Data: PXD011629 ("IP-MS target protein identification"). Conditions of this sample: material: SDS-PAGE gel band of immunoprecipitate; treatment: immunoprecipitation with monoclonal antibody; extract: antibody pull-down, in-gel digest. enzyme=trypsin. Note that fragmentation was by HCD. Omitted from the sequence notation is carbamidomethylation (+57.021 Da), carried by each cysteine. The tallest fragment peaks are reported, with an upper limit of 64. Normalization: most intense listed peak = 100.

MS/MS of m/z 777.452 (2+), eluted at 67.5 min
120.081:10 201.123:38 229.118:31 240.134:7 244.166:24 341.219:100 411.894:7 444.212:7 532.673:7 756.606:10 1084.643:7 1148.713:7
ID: DLLGASGLM[Oxidation]LLLPPK
Confidence: highly likely
Elemental formula: C71H124N16O20S
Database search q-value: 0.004
Protein match: Germinal-center associated nuclear protein (MCM3AP, O60318)
Protein positions: 1449-1463
Species: Homo sapiens
Stretches of unproven order: D1-L2, L3-A5, S6-L12, P14-K15
Assigned peaks:
244.166  y2
341.219  y3
1084.643  y10
229.118  b2
201.123  a2